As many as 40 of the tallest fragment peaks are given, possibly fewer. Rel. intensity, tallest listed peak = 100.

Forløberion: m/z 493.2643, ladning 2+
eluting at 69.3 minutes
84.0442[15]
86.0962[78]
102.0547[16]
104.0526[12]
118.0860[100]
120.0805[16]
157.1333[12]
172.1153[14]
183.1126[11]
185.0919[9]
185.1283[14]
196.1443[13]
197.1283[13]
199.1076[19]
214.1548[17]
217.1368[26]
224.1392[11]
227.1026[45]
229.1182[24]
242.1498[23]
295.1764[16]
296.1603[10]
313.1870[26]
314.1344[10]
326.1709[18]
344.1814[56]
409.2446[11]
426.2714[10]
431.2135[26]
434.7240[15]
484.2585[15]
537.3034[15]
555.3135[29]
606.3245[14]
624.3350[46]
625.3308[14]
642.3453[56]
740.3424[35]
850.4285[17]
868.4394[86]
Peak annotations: 118.0860 -> y1 +V, 344.1814 -> y3 +PE, 431.2135 -> y4 +S, 242.1498 -> b2 +QL, 313.1870 -> b3 +A, 426.2714 -> b4 +L, 555.3135 -> b5 +E, 642.3453 -> b6 +S, 868.4394 -> b8 +PE, 229.1182 -> y2-H2O, 326.1709 -> y3-H2O, 224.1392 -> b2-H2O, 295.1764 -> b3-H2O, 296.1603 -> b3-NH3, 409.2446 -> b4-NH3, 537.3034 -> b5-H2O, 624.3350 -> b6-H2O, 850.4285 -> b8-H2O, 214.1548 -> a2, 484.2585 -> prec-H2O++, 157.1333 -> internal LA-CO, 185.0919 -> internal SP, 185.1283 -> internal LA, 199.1076 -> internal PE-CO, 227.1026 -> internal PE, 314.1344 -> internal ESP, 84.0442 -> imm. E-H2O, 86.0962 -> imm. L/I, 102.0547 -> imm. E
Potential peptides:
#1 QLALESPEV 99%
PTMs: none
Formula: C43H72N10O16
Calculated monoisotopic mass: 984.5128 Da
Error: +1.3 ppm
From protein: Vacuolar protein sorting-associated protein 37C (VPS37C, A5D8V6)
Species: Homo sapiens

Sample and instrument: Sample organism: Homo sapiens. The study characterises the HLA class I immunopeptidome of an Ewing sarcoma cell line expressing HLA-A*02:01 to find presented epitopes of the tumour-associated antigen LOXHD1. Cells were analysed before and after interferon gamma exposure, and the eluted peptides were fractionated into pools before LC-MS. Sample conditions: run type: fraction series; strain: SK-N-MC expressing HLA-A*02:01; material: cells; health: Ewing sarcoma; treatment: interferon gamma; dose: 100 IU/mL; time: 24 h; extract: HLA class I peptides (bb7.2 immunoprecipitation); fraction: 8. The spectra come from peptides that were not subjected to protease digestion. Instrument: Orbitrap Fusion; fragmentation: HCD.